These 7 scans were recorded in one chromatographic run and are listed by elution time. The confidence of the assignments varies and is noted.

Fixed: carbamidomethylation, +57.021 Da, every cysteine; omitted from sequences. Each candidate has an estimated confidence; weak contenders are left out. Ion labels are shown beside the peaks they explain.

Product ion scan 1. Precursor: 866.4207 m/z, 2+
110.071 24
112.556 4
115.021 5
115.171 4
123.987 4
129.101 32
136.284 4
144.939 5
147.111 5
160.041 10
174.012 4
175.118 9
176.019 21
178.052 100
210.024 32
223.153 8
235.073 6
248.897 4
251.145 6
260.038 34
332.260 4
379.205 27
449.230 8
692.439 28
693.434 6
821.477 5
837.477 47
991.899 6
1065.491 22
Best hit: unknown

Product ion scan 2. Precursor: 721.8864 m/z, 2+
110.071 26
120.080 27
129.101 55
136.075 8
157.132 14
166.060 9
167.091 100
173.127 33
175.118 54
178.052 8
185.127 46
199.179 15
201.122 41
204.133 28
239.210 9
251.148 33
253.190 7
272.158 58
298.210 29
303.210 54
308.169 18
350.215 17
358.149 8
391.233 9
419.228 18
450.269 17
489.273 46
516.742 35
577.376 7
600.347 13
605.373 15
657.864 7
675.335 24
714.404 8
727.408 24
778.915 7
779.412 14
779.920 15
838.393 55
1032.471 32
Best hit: not identified

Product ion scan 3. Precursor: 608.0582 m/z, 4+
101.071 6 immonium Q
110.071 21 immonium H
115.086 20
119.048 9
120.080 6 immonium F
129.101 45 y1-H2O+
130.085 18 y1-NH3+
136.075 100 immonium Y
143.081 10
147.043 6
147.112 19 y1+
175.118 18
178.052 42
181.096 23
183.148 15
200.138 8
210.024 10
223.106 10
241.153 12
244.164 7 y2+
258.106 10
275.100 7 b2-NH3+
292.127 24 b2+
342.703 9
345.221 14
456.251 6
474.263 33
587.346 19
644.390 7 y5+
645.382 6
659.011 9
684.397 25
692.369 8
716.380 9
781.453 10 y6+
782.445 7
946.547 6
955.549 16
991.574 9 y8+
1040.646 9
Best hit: YQVPERFEGGQM[+15.9949]PLHMRLPK
Certainty: 90%
Mods: oxidation on M12
Monoisotopic mass: 2428.2144 Da
Precursor error: -4.4 ppm
Source protein: Large ribosomal subunit protein uL15 (rplO, P46787)

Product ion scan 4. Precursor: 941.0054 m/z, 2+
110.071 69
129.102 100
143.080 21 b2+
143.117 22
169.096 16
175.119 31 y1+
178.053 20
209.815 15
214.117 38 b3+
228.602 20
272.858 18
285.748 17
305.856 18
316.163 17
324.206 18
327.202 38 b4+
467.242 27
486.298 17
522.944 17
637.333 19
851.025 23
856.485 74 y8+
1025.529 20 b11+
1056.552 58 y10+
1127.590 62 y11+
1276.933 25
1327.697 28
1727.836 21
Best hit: AAALVEQAAAEPDTALLAR
Certainty: 90%
Mods: none
Monoisotopic mass: 1880.0003 Da
Precursor error: -2.2 ppm
Source protein: Uncharacterized protein (SCO6124, Q9Z548)

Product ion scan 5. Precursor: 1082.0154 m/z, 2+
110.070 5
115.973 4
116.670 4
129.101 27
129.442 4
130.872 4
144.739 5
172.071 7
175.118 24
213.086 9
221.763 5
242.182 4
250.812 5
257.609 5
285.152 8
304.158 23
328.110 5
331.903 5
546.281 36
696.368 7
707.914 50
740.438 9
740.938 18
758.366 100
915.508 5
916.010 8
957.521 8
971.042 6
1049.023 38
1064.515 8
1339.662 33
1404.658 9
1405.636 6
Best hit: unidentified

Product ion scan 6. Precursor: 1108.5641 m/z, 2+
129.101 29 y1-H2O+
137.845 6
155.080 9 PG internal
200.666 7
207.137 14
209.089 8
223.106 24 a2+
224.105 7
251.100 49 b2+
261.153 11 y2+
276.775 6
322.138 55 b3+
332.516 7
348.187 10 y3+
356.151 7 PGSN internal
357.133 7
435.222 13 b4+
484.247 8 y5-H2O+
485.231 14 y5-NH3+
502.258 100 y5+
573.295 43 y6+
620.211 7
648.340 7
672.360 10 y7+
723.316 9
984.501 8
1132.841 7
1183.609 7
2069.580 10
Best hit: SYALLDENKYTFVVAPGSNK
Certainty: 90%
Mods: none
Monoisotopic mass: 2215.1161 Da
Precursor error: -1.1 ppm
Source protein: Large ribosomal subunit protein uL23 (rplW, Q9L0D8)

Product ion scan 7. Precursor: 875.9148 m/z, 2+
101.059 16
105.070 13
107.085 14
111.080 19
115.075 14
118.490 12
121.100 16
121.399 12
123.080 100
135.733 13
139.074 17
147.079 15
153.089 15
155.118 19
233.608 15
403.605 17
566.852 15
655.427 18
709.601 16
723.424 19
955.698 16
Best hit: not identified

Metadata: This one is from Streptomyces coelicolor A3(2). Experimental condition: strain: A3(2); material: 70S ribosome fraction; genotype: wblC deletion mutant; treatment: tetracycline; dose: 0.25 µg/ml; time: 2 h. Enzymatic digestion was performed using trypsin. Acquisition details: instrument Q Exactive, fragmentation HCD.